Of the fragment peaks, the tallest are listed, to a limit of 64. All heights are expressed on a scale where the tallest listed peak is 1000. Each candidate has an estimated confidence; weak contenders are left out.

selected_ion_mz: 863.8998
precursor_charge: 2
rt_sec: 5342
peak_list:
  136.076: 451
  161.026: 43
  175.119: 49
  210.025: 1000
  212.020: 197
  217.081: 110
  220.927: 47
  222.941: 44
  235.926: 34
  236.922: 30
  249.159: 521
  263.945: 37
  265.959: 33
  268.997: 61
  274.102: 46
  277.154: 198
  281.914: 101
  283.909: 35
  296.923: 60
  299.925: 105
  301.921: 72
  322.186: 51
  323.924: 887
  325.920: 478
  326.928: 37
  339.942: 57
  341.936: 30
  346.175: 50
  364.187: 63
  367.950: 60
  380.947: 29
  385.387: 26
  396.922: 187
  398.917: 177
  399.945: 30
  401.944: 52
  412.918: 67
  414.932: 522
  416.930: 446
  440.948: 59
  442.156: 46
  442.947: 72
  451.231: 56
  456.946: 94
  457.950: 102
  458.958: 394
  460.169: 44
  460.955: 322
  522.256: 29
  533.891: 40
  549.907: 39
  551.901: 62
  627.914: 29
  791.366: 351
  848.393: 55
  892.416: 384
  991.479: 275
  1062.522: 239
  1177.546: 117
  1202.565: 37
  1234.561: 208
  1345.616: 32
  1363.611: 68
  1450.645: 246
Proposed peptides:
1. YISEGN(deam)AVTPNEEFR 99%
Modified residues: deamidation on N6 | Precursor error: +0.3 ppm | Cleavages seen: 11 of 14 | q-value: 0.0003 | Order taken from the database: Y1-I2, P10-E12
Fragment matches:
immonium Y: 136.076
y1: 175.119
a2: 249.159
int(SEG): 274.102
b2: 277.154
y2: 322.186
b3-H2O: 346.175
b3: 364.187
y3: 451.231
y6: 791.366
y7: 892.416
y8: 991.479
y9: 1062.522
y10: 1177.546
y11: 1234.561
y12: 1363.611
y13: 1450.645

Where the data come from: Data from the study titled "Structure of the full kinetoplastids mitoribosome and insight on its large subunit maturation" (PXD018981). Species in the dataset: Leishmania tarentolae and Trypanosoma cruzi cruzi. Proteolysis was carried out with trypsin. Precursors were fragmented using HCD; instrument: Q Exactive.